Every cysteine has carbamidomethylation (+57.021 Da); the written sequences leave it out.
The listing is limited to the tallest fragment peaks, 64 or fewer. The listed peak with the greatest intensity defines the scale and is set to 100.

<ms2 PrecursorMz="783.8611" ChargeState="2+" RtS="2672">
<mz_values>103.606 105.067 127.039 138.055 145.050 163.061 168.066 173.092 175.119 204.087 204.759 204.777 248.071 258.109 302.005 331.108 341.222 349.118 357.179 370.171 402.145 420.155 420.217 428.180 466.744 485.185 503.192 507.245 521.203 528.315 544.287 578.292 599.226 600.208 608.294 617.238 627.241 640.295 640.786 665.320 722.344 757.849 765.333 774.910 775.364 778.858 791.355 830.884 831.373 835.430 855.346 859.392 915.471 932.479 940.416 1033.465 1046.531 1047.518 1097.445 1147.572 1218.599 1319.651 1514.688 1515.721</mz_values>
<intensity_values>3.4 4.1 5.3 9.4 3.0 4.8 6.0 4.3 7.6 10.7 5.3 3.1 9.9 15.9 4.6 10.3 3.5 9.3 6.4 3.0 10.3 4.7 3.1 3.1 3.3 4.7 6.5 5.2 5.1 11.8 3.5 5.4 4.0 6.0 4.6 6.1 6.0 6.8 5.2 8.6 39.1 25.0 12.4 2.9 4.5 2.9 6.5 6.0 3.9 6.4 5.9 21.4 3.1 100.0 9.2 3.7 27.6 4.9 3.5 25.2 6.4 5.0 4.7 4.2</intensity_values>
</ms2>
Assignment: SCTATNPIGSASSSAR, probability 0.99
Molecular formula: C60H103N21O26S
Calculated mass: 1565.7104 Da
Precursor mass error: -1.7 ppm
Share of listed intensity explained: 54%
Organism: Homo sapiens
Measured neutral mass: 1565.708 Da
Order not shown by the fragments: S1-C2, S13-A15
Assignments:
- int TA, 173.092
- y(1), 175.119
- b(2), 248.071
- b(3)-H2O, 331.108
- b(3), 349.118
- b(4)-H2O, 402.145
- b(4), 420.155
- y(4), 420.217
- y(10)++, 466.744
- b(5)-H2O, 503.192
- y(5), 507.245
- b(5), 521.203
- y(6), 578.292
- b(6)-H2O, 617.238
- y(7), 665.320
- y(8), 722.344
- y(9), 835.430
- y(10), 932.479
- y(11), 1046.531
- y(12), 1147.572
- y(13), 1218.599
- y(14), 1319.651

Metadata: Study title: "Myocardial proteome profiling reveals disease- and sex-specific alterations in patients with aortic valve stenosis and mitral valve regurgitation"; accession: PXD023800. The biological material was derived from Homo sapiens. Recorded for this sample: run type: pooled QC; method: Q Exactive HF-X, label-free data-dependent acquisition, unfractionated. The protease used was trypsin. Which fragmentation method? HCD.